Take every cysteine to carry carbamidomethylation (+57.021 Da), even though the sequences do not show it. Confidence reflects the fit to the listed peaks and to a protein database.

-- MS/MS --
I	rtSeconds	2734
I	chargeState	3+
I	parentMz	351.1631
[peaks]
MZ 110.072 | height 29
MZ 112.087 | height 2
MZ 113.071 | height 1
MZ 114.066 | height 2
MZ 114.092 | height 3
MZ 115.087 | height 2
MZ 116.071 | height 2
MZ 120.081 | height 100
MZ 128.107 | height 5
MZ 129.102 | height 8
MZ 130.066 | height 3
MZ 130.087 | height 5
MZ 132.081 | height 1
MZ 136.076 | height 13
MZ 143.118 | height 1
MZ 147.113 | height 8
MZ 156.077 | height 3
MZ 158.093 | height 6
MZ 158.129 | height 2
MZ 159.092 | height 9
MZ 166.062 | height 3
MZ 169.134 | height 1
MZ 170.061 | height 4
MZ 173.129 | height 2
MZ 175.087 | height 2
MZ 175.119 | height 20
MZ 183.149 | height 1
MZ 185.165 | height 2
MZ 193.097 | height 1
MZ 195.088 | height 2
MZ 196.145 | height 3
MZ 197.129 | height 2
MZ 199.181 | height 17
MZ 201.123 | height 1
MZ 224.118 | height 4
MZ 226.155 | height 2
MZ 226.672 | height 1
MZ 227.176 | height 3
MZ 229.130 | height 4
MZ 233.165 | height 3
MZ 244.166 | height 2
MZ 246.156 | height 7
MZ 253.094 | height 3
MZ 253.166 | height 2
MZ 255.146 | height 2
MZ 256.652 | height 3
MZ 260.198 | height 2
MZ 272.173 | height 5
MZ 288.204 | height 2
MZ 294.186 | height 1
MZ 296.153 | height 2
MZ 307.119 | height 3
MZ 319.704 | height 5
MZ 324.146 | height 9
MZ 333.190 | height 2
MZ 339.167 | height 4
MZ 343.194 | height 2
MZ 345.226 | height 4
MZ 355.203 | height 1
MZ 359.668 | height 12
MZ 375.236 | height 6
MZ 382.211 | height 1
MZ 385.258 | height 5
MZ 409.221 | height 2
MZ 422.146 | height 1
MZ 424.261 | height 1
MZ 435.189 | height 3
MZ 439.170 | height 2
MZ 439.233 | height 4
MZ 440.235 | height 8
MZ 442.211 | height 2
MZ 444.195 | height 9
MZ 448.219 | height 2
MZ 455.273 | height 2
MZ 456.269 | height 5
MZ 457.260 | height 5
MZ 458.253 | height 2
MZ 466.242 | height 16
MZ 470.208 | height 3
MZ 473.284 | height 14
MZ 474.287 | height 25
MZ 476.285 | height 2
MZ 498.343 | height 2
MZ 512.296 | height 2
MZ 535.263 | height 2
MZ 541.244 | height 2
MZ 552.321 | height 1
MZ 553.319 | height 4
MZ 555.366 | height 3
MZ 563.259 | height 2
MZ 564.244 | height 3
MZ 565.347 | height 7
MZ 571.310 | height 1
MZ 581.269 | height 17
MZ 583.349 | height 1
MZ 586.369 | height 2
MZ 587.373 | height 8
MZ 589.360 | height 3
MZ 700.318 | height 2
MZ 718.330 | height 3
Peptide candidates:
1. FWHN[+0.9840]GYAR (99%)
Chemical formula: C50H62N14O12; Mass error: +0.3 ppm; Share of listed intensity explained: 49%; Precursor neutral mass: 1050.467 Da
Explained peaks:
120.081  immonium F
110.072  immonium H
175.119  y(1)
581.269  y(5)
466.242  y(4)
136.076  immonium Y
359.668  y(6)(2+)
159.092  immonium W
444.195  y(7)-NH3(2+)
324.146  int WH
246.156  y(2)
158.093  y(1)-NH3
229.130  y(2)-NH3
718.330  y(6)
564.244  y(5)-NH3
253.094  int HN[+0.9840]
409.221  y(3)
112.087  immonium R-NH3
439.170  int WHN[+0.9840]
296.153  int WH-CO

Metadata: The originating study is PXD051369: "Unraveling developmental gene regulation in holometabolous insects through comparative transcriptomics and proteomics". The specimen is from Bombyx mori. Recorded for this sample: material: whole animal; time: pupa, day 3 post-pupation; stage: pupa. The protease used was trypsin. Instrument: Orbitrap Exploris 480 (fragmentation by HCD).